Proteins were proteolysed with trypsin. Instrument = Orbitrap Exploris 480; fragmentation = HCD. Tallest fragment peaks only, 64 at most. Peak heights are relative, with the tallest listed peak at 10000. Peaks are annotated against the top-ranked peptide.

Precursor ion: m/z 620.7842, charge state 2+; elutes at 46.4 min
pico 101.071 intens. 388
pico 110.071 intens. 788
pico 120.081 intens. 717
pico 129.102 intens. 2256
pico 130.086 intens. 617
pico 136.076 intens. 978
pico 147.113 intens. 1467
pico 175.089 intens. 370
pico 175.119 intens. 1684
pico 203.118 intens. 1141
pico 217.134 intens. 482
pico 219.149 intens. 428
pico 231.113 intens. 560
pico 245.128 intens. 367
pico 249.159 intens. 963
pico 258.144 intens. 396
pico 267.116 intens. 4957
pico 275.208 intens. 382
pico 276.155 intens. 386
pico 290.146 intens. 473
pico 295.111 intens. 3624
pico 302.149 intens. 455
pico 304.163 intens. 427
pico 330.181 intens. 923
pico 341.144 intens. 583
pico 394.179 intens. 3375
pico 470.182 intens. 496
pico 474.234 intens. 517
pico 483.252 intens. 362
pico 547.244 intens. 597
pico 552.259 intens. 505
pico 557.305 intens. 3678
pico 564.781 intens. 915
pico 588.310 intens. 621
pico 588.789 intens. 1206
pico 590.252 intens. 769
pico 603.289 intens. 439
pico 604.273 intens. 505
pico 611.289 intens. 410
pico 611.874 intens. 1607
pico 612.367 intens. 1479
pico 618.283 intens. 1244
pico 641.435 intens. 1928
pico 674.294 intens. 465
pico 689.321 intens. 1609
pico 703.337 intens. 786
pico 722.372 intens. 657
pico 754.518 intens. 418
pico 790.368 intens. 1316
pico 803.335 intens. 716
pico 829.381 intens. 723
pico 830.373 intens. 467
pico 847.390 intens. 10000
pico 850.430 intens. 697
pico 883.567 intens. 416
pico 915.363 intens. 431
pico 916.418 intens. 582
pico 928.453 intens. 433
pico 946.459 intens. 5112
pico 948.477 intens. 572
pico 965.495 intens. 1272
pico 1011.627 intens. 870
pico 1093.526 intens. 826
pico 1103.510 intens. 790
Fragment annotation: 175.119 [y1 +R] | 290.146 [y2 +D] | 547.244 [y4 +QE] | 618.283 [y5 +A] | 689.321 [y6 +A] | 790.368 [y7 +T] | 847.390 [y8 +G] | 946.459 [y9 +V] | 1093.526 [y10 +F] | 295.111 [b2 +M[Oxidation]F] | 394.179 [b3 +V] | 829.381 [y8-H2O] | 928.453 [y9-H2O] | 231.113 [b2-CH4SO] | 330.181 [b3-CH4SO] | 267.116 [a2] | 588.789 [prec-CH4SO++] | 258.144 [int(VGT)] | 304.163 [int(FVG)] | 101.071 [Imm-Q] | 120.081 [Imm-F]
Candidates: {"M[Oxidation]FVGTAAQEDR": 0.99}
PTMs: oxidation on M1
Chemical formula: C51H81N15O19S
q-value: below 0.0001
Protein's organism: Bacteroides intestinalis
Precursor neutral mass: 1239.554 Da